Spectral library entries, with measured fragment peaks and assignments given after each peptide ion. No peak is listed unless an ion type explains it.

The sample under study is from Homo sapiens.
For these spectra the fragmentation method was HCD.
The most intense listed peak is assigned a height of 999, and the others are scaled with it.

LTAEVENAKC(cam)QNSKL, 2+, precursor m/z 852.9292
187.144 292 a2
197.128 217 b2-H2O
215.138 366 b2
216.134 168 internal-SK
268.166 477 b3-H2O
302.134 115 internal-TAE
347.228 146 y3
415.216 583 b4
514.288 198 b5
749.368 334 y6
877.465 277 y7
948.509 291 y8
1062.523 458 y9
1173.563 171 y10-H2O
1191.571 999 y10
1290.640 579 y11
1358.656 188 b12
1419.685 260 y12
1445.678 165 b13
1490.719 270 y13
Assignment confidence: 99%

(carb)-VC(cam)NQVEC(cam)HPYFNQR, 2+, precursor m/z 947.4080
110.071 100 imm(H)
115.087 59 a1
133.043 153 imm(C(cam))
143.081 59 b1
175.119 178 y1
243.108 82 internal-NQ
275.080 139 internal-C(cam)N
303.111 143 b2
303.178 59 y2
403.136 206 internal-C(cam)NQ
417.157 76 b3
417.222 140 y3
502.204 141 internal-C(cam)NQV
528.190 71 b4-NH3
545.212 198 b4
564.287 156 y4
644.278 88 b5
727.358 73 y5
807.381 93 y6-NH3
824.403 999 y6
867.857 87 y13-NH3++
876.376 156 y13++
938.900 102 prec-NH3++
961.462 235 y7
1121.492 237 y8
1250.532 411 y9
1349.602 162 y10
Assignment confidence: 99%